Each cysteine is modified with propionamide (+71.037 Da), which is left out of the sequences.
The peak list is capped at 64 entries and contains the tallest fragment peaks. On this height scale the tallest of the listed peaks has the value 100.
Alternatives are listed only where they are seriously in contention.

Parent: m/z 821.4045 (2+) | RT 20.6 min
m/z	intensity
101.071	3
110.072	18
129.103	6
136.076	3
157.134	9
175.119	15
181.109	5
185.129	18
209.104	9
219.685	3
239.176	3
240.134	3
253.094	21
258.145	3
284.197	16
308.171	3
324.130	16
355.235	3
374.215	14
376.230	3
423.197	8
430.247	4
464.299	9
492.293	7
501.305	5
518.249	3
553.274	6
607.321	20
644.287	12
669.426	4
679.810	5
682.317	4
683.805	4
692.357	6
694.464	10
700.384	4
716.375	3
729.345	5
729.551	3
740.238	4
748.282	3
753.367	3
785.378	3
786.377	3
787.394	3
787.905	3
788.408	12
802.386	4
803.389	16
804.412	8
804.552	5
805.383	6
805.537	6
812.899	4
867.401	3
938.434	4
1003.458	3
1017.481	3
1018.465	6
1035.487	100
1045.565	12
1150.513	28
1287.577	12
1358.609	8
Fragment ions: 110.07 = H immonium | 136.08 = Y immonium | 157.13 = a2 | 175.12 = y1 | 181.11 = internal-AH-CO | 185.13 = b2 | 209.10 = internal-AH | 253.09 = internal-HD | 284.20 = b3 | 308.17 = internal-VAH | 324.13 = internal-AHD | 355.24 = b4 | 423.20 = internal-VAHD | 464.30 = a5 | 492.29 = b5 | 518.25 = y9²⁺ | 553.27 = y4 | 607.32 = b6 | 644.29 = y11²⁺ | 679.81 = y12²⁺ | 682.32 = y5 | 729.35 = y13²⁺ | 812.90 = p-NH3²⁺ | 867.40 = y7 | 938.43 = y8 | 1017.48 = y9-H2O | 1018.47 = y9-NH3 | 1035.49 = y9 | 1150.51 = y10 | 1287.58 = y11 | 1358.61 = y12
Matches:
1. ALVAHDPANAETYNR, 0.99
Modifications: none | Molecular formula: C70H108N22O24 | Calculated mass: 1640.7907 Da | Bond coverage: 10 of 14 | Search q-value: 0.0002 | Residues the ladder does not order: A1-L2, N9-A10, T12-N14

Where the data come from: The digesting enzyme was trypsin. Instrument of acquisition: Q Exactive.